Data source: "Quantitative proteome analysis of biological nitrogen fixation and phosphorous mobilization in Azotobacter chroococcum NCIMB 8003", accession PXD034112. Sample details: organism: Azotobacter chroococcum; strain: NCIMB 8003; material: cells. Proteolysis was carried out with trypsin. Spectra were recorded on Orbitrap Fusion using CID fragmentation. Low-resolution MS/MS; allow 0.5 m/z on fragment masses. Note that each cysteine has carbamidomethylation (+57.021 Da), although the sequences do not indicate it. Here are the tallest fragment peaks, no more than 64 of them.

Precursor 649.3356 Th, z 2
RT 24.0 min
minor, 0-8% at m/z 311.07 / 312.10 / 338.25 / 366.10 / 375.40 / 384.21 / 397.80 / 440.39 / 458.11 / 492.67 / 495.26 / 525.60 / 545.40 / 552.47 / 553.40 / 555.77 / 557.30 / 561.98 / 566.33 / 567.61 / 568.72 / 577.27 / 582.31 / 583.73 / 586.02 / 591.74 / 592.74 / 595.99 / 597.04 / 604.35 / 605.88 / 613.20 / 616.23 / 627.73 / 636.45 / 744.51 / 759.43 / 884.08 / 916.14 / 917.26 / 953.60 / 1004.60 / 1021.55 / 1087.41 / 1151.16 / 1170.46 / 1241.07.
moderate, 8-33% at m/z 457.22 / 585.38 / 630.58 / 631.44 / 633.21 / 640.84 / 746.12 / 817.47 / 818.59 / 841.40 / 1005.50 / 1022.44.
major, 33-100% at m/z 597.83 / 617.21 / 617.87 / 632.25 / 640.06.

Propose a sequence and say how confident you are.
1) KGPVVASSDYM[+15.9949]K (very strong, 99%)

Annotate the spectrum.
[(457.22, "y3"), (552.47, "b6"), (585.38, "y11(2+)"), (640.06, "precursor-H2O(2+)"), (746.12, "y6"), (817.47, "y7"), (841.40, "b9"), (1004.60, "b10")]